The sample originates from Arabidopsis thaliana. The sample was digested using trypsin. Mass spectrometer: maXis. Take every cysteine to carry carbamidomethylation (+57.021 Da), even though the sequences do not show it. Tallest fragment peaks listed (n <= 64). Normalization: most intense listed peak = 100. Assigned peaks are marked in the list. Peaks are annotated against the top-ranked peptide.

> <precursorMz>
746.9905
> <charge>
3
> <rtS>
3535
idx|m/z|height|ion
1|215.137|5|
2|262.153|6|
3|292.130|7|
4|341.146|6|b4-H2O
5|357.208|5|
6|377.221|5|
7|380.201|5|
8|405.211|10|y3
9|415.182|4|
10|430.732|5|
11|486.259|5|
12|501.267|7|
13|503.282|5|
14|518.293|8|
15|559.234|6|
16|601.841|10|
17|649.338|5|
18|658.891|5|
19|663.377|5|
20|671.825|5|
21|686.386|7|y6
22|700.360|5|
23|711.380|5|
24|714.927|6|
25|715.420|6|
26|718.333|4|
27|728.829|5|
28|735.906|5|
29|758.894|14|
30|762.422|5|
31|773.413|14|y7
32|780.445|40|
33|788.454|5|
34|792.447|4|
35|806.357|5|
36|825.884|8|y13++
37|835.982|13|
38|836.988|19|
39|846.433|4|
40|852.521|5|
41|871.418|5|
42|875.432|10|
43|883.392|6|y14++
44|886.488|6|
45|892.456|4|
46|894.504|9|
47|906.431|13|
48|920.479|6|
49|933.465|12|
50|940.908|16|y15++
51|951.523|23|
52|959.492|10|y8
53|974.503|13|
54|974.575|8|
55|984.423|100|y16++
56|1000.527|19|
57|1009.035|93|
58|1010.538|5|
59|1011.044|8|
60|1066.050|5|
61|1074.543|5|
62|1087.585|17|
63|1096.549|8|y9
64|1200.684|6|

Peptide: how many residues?
Peptide length = 19 residues.

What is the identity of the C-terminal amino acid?
R, that is, arginine.

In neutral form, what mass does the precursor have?
From (m/z − 1.00728) × 3 we get 2237.950 Da.

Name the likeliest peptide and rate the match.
{"DGVSDDFDYEHWSPIAETR": "98%"}

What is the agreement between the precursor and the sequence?
Expected m/z 746.9907; deviation -0.2 ppm.

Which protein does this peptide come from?
Retrovirus-related Pol polyprotein from transposon TNT 1-94-like beta-barrel domain-containing protein (Q9LJC9), residues 7 to 25 (shared; other genes: 2).

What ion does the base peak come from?
The ion y16++ gives the peak at m/z 984.423; it corresponds to the last 16 residues (SDDFDYEHWSPIAETR), charge 2+.

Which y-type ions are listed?
y3, y6, y7, y8, y9, y13, y14, y15 and y16.